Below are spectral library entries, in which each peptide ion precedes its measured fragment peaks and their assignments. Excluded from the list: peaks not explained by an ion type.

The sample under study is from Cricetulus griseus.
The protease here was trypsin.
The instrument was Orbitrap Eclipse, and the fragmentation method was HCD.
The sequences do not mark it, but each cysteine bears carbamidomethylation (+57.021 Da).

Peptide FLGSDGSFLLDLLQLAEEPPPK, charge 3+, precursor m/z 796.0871
233.165 (17) (a2)
244.167 (12) (y2)
261.161 (11) (b2)
341.218 (21) (y3)
438.271 (100) (y4)
495.760 (10) (y9-H2O++)
567.307 (13) (y5)
696.353 (23) (y6)
767.390 (69) (y7)
811.350 (9) (b8)
880.488 (36) (y8)
924.451 (15) (b9)
1008.529 (32) (y9)
1121.614 (13) (y10)
1152.545 (43) (b11)
1265.632 (21) (b12)
Estimated probability: 99%

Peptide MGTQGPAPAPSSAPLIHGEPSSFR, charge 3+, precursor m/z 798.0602
169.096 (15) (PA internal)
175.119 (7) (y1)
185.093 (11) (PS internal)
189.070 (8) (b2)
230.115 (10) (TQ internal)
266.152 (9) (PAP internal)
290.118 (9) (b3)
381.180 (12) (y7-H2O++)
400.169 (13) (b4-H2O)
418.177 (7) (b4)
458.720 (14) (y8++)
475.200 (9) (b5)
593.304 (22) (y5)
620.336 (53) (y11++)
625.286 (10) (b7-H2O)
779.368 (36) (y7)
791.403 (86) (y15++)
811.377 (8) (b9)
826.938 (11) (y16++)
875.448 (100) (y17++)
910.977 (13) (y18++)
916.424 (44) (y8)
959.495 (34) (y19++)
988.002 (35) (y20++)
1239.645 (40) (y11)
1581.819 (18) (y15)
Estimated probability: 99%

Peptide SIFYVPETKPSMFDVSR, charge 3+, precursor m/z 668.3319
173.128 (87) (a2)
175.119 (7) (y1)
199.107 (5) (PE-CO internal)
201.123 (34) (b2)
212.140 (4) (TK-H2O internal)
227.102 (16) (PE internal)
230.150 (18) (TK internal)
283.144 (32) (FY-CO internal)
311.138 (39) (FY internal)
326.169 (3) (VPE internal)
328.149 (17) (PET internal)
348.192 (21) (b3)
361.220 (8) (y3)
410.206 (4) (FYV internal)
456.245 (15) (PETK internal)
483.259 (3) (a4)
511.255 (5) (b4)
533.770 (4) (y9++)
534.268 (5) (y9++ M+1)
584.295 (12) (y10++)
639.809 (4) (y11-H2O++)
688.338 (7) (y12-H2O++)
697.341 (100) (y12++)
746.873 (20) (y13++)
841.394 (6) (y7)
901.943 (13) (y15++)
902.441 (16) (y15++ M+1)
938.438 (87) (y8)
1066.536 (7) (y9)
1167.583 (11) (y10)
1296.625 (5) (y11)
1393.678 (19) (y12)
Estimated probability: 99%

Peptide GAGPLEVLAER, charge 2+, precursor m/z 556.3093
129.066 (10) (b2)
158.092 (9) (a3)
175.119 (55) (y1)
226.119 (14) (AGP internal)
268.165 (16) (GPL internal)
375.200 (33) (y3)
397.208 (11) (GPLE internal)
463.768 (49) (y8++)
488.279 (48) (y4)
492.277 (22) (y9++)
547.306 (48) (precursor-H2O++)
587.350 (69) (y5)
716.393 (100) (y6)
829.478 (39) (y7)
926.533 (19) (y8)
983.553 (15) (y9)
Estimated probability: 99%

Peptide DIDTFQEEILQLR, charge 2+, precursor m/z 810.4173
175.120 (15) (y1)
199.180 (18) (IL-CO internal)
201.123 (100) (a2)
217.082 (24) (DT internal)
227.175 (16) (IL internal)
229.118 (46) (b2)
249.121 (15) (TF internal)
288.203 (19) (y2)
344.145 (31) (b3)
416.260 (25) (y3)
427.180 (13) (b4-H2O)
445.192 (29) (b4)
529.343 (43) (y4)
574.248 (13) (b5-H2O)
642.435 (18) (y5)
703.302 (11) (b6-NH3)
771.471 (34) (y6)
900.515 (66) (y7)
1010.563 (12) (y8-H2O)
1011.538 (23) (y8-NH3)
1028.577 (72) (y8)
1175.646 (35) (y9)
1276.700 (19) (y10)
1277.700 (21) (y10 M+1)
1391.725 (15) (y11)
1392.721 (23) (y11 M+1)
Estimated probability: 99%